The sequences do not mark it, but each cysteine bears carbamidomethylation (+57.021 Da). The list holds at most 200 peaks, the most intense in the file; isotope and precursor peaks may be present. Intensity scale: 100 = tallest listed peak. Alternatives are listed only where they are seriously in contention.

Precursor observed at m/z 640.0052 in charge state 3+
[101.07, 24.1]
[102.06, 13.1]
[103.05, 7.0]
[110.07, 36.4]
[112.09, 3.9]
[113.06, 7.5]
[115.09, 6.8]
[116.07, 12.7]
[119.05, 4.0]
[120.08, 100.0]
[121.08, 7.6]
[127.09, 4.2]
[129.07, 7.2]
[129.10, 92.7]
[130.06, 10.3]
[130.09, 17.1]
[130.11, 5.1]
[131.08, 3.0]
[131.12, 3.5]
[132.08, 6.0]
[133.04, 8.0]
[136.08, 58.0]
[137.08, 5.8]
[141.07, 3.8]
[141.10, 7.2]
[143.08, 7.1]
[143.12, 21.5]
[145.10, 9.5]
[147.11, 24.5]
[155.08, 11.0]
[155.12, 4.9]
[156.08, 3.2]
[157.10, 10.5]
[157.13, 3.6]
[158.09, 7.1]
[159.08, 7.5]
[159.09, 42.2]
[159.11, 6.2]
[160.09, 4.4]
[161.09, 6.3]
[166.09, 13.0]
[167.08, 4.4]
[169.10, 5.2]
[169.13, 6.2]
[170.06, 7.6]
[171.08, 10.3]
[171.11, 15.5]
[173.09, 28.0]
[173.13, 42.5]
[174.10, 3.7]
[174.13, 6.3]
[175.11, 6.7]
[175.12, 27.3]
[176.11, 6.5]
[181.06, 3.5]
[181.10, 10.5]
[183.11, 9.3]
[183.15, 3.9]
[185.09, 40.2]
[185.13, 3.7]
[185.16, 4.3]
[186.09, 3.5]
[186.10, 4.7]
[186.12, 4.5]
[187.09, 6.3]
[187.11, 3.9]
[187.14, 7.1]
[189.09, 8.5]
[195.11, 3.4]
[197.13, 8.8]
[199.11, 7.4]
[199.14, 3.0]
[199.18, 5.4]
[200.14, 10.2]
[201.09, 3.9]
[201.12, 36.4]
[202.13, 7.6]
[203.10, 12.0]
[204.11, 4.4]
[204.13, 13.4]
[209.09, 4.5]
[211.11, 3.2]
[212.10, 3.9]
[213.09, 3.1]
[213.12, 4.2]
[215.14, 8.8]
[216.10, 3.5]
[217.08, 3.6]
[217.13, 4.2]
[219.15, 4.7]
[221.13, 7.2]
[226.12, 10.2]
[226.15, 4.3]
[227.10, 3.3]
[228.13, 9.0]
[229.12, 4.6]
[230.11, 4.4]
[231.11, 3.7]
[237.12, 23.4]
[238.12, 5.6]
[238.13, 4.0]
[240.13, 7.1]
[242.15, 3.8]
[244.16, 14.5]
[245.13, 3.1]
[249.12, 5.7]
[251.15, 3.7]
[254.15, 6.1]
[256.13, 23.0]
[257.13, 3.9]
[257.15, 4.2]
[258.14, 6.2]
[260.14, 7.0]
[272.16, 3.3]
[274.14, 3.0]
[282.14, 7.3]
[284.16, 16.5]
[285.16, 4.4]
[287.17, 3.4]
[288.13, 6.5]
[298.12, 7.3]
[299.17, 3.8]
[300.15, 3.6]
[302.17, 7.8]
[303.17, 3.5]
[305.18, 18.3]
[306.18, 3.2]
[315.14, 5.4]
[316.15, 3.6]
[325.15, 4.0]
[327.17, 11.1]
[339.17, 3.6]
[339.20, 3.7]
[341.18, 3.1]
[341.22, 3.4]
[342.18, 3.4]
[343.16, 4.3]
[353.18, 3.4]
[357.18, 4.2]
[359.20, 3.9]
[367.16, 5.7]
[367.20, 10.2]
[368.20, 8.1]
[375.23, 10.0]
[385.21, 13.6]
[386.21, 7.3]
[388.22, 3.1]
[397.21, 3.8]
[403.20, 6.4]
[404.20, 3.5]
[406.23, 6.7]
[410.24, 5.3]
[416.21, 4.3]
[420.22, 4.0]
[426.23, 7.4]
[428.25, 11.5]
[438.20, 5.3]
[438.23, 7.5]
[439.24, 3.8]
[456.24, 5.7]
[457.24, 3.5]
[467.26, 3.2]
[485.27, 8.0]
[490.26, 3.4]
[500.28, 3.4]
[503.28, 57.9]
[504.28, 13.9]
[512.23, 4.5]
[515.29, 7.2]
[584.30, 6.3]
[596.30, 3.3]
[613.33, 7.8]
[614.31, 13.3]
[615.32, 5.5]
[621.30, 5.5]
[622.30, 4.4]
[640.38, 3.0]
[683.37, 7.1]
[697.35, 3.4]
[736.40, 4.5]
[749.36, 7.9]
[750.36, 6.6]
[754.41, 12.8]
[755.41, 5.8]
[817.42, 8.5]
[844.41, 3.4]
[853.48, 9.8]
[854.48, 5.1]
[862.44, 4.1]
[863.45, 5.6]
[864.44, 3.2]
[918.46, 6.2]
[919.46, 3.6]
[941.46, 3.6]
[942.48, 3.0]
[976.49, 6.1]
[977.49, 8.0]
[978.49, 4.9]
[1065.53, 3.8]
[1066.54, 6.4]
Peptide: GLKEPTGAVFTWQPTTGK, high
Modifications: none
Calculated mass: 1916.9996 Da
Mass error: -3.0 ppm
Intensity explained: 40%
Cleavages seen: 12 of 17
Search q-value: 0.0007
Order not fixed by the main ion series: G1-L2, K3-E4, P5-G7, W12-Q13
Fragment annotation:
imm(Q) 101.07
imm(E) 102.06
imm(F) 120.08
imm(F) 13C 121.08
y1-H2O+ 129.10
y1-NH3+ 130.09
y1-H2O+ 13C 130.11
b3-H2O++ 141.10
a2+ 143.12
y1+ 147.11
imm(W) 159.09
imm(W) 13C 160.09
b2+ 171.11
y2-H2O+ 186.12
y2-NH3+ 187.11
y2+ 204.13
internal-TGA-H2O 212.10
internal-GAV 228.13
internal-TGA 230.11
internal-PTG-H2O 238.12
b5-H2O++ 254.15
internal-PTG 256.13
internal-PTG 13C 257.13
internal-PTT-H2O 282.14
y3-H2O+ 287.17
internal-PTT 300.15
y3+ 305.18
y3+ 13C 306.18
internal-QPT 327.17
internal-PTTG 357.18
y4-H2O+ 388.22
y4+ 406.23
b4-H2O+ 410.24
internal-PTGAV 426.23
b4+ 428.25
internal-KEPT 456.24
internal-KEPT 13C 457.24
y5-H2O+ 485.27
y5+ 503.28
y5+ 13C 504.28
y6-H2O+ 613.33
y6-NH3+ 614.31
y6-NH3+ 13C 615.32
b7+ 683.37
b8-H2O+ 736.40
b8+ 754.41
b8+ 13C 755.41
y7+ 817.42
b9+ 853.48
b9+ 13C 854.48
y8+ 918.46
y8+ 13C 919.46
y9+ 1065.53

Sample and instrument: Organism: Rattus norvegicus. Sample details: method: nanoLC-MS/MS, data-dependent acquisition, label-free. Proteins were digested with trypsin.